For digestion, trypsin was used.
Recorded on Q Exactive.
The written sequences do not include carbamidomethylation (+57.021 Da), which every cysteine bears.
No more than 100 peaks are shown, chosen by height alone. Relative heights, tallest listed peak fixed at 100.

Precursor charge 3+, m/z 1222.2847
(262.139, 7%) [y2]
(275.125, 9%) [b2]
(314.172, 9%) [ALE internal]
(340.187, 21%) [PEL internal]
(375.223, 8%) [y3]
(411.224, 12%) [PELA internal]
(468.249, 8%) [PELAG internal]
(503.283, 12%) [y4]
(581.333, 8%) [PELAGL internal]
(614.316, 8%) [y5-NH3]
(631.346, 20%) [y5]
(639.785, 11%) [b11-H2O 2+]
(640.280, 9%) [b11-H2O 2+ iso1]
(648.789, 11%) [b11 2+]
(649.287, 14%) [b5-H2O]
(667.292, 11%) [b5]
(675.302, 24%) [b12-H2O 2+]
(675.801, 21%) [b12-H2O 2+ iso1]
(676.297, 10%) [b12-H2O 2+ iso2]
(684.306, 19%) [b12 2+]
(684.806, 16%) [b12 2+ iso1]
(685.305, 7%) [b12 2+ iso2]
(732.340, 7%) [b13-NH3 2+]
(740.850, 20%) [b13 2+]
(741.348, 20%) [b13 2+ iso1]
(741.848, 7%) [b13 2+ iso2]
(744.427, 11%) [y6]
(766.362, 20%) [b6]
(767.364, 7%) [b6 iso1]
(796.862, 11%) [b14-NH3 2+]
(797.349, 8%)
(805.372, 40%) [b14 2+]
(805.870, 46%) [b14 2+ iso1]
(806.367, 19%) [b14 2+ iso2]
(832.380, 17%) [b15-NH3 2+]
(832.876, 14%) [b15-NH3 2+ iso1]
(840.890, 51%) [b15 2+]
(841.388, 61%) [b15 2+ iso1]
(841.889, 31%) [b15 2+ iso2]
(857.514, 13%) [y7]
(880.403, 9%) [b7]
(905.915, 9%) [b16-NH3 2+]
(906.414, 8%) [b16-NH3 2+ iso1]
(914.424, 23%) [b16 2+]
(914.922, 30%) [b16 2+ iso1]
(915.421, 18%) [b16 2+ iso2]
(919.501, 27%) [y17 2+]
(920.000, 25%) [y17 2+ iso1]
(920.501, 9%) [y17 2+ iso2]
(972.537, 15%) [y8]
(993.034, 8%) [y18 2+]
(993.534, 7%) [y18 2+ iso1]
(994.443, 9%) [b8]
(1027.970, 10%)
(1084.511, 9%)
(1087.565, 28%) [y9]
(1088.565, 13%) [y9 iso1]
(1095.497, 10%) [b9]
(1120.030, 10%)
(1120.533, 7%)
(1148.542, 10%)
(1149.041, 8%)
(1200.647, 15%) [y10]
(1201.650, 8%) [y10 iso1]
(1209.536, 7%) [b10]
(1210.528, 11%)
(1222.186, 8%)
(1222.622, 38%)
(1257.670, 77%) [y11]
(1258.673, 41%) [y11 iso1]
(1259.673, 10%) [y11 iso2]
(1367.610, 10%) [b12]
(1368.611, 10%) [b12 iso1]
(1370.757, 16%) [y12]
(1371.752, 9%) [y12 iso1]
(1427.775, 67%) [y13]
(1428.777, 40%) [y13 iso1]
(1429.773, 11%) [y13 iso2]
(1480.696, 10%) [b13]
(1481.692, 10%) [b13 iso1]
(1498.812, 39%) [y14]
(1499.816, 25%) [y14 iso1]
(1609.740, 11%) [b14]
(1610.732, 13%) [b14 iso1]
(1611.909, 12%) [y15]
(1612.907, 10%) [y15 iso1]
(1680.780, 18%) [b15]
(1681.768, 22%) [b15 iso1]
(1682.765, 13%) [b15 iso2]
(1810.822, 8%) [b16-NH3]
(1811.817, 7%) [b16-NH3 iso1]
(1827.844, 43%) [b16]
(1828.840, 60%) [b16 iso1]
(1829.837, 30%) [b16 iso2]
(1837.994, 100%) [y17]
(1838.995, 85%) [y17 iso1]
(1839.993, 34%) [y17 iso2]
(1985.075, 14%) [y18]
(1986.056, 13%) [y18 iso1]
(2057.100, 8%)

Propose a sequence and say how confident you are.
#1 HHQTYVNNTNSALEAFPELAGLGIDDLIQQLDK (high)

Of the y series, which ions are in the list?
y2, y3, y4, y5, y6, y7, y8, y9, y10, y11, y12, y13, y14, y15, y17 and y18.

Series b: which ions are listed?
b2, b5, b6, b7, b8, b9, b10, b11, b12, b13, b14, b15 and b16.